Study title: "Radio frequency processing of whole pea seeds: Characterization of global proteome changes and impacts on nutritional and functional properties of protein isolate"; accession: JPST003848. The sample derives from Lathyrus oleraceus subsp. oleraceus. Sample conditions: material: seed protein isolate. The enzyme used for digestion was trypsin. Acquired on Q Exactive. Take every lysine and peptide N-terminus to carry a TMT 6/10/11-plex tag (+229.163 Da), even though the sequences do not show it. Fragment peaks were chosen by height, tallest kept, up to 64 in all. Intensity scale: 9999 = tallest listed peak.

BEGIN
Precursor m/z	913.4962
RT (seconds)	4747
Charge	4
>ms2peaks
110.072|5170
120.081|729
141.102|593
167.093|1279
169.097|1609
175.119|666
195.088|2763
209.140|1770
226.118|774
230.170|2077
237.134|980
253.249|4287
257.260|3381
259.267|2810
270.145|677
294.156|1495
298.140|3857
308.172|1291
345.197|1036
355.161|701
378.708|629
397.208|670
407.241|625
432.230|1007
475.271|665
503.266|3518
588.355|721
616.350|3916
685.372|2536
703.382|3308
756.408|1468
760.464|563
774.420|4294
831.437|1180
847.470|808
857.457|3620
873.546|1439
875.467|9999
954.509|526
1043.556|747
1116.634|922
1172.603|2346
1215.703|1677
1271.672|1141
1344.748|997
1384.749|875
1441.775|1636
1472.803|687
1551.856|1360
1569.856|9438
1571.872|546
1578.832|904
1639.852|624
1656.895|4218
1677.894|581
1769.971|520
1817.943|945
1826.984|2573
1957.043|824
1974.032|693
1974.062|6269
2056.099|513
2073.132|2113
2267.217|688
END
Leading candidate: DSAISATPAEVLGHVFGLSPQEVNELKNNR
Match confidence: 0.99
Elemental formula: C154[13C]8H262N42[15N]2O51 | Intensity explained: 88% | Cleavages seen: 25 of 29 | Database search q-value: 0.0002 | From protein: Cupin type-1 domain-containing protein (KIW84_032049, A0A9D4XTC5) | Location: 517-546 | Taxon: Pisum sativum | Order not fixed by the main ion series: P8-A9, N24-E25, K27-N29
Assignments: {"H immonium": 110.072, "F immonium": 120.081, "internal PA-CO": 141.102, "internal GH-CO": 167.093, "internal PA": 169.097, "y1": 175.119, "internal GH": 195.088, "internal HV-CO": 209.140, "internal PQ": 226.118, "intact tag": 230.170, "internal HV": 237.134, "internal ATP": 270.145, "internal GHV": 294.156, "internal PAE": 298.140, "internal LGH": 308.172, "b1": 345.197, "internal PQE": 355.161, "internal PAEV": 397.208, "internal VLGH": 407.241, "b2": 432.230, "a3": 475.271, "b3": 503.266, "a4": 588.355, "b4": 616.350, "b5-H2O": 685.372, "b5": 703.382, "y18^3": 756.408, "y4": 760.464, "b6": 774.420, "a7": 847.470, "b7-H2O": 857.457, "y5": 873.546, "b7": 875.467, "b8-H2O": 954.509, "b9": 1043.556, "y7": 1116.634, "b10": 1172.603, "y8": 1215.703, "b11": 1271.672, "y9": 1344.748, "b12": 1384.749, "b13": 1441.775, "y10": 1472.803, "y11-H2O": 1551.856, "y11": 1569.856, "b14": 1578.832, "y12-NH3": 1639.852, "y12": 1656.895, "b15": 1677.894, "y13": 1769.971, "y14": 1826.984, "y15-NH3": 1957.043, "y15": 1974.062, "y16-NH3": 2056.099, "y16": 2073.132, "y18": 2267.217}